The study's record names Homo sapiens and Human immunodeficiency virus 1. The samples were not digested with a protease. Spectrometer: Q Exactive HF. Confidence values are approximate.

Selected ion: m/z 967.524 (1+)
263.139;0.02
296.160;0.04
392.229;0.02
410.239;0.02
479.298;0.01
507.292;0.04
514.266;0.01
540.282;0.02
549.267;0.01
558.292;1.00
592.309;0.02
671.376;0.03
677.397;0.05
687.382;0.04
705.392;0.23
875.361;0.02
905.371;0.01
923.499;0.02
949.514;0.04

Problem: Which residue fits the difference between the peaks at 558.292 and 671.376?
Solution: For a gap of 113.084, the match is leucine or isoleucine (L/I), with residue mass 113.084.

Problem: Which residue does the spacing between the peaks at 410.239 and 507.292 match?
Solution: The separation is 97.053, consistent with proline (P) at residue mass 97.053.

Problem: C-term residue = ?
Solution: F, that is, phenylalanine.

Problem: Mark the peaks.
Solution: 263.139: y(2)+ +PF, 558.292: y(5)+ +PPT, 671.376: y(6)+ +I, 410.239: b(4)+, 507.292: b(5)+ +P, 705.392: b(7)+ +PT, 540.282: y(5)-H2O+, 392.229: b(4)-H2O+, 687.382: b(7)-H2O+, 479.298: a(5)+, 677.397: a(7)+, 949.514: precursor-H2O+, 296.160: internal-PPT

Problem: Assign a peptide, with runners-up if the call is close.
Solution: [Gln->pyro-Glu]-QGKIPPTPF
P(correct): 0.99

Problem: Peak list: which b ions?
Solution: b4, b5 and b7.

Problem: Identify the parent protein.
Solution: U1 small nuclear ribonucleoprotein C (SNRPC, P09234, Homo sapiens), residues 59 to 67.